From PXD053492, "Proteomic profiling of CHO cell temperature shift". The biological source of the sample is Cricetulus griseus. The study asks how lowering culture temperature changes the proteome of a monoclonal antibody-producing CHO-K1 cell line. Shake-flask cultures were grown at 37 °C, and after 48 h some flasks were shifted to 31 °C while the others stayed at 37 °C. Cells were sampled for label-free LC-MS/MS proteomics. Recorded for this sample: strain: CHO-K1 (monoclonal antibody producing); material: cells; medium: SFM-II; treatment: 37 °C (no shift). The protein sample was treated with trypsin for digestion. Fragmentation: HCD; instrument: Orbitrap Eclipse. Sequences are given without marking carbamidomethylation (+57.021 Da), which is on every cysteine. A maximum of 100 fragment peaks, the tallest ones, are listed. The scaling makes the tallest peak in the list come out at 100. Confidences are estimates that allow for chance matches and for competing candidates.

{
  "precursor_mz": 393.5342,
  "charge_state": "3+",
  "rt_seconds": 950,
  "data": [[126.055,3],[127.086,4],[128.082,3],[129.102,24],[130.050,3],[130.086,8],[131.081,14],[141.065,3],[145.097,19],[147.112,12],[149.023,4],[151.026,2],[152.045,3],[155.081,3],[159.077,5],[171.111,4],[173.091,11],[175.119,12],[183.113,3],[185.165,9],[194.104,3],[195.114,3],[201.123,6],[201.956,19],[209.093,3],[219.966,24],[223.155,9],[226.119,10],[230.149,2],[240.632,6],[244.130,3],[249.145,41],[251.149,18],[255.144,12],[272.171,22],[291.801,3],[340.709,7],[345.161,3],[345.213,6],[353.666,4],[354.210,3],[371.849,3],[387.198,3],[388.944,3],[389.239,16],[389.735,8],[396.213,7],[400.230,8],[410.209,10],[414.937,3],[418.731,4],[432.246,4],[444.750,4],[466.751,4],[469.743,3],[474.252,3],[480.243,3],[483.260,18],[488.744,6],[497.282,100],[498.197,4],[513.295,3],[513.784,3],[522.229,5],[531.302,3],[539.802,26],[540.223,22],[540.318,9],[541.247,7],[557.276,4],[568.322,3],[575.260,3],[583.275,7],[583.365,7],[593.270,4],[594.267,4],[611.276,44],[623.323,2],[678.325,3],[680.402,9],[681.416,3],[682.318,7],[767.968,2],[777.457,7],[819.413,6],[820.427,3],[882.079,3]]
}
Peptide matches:
1. HLSSDAAPQPR, probability 0.99
Modifications: none
Backbone bonds with an ion: 6 of 10
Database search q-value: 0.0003
Protein: E3 ubiquitin-protein ligase UBR4 isoform X2 (Ubr4, A0A9J7FF48)
Position in protein: 921-931
Species: Cricetulus griseus
Precursor neutral mass: 1177.581 Da
Peaks accounted for: 175.12 y1; 223.16 a2; 240.63 y4-NH3^2; 249.15 y4^2; 251.15 b2; 255.14 y2-NH3; 272.17 y2; 400.23 y3; 497.28 y4; 522.23 b5-H2O; 568.32 y5; 593.27 b6-H2O; 611.28 b6; 682.32 b7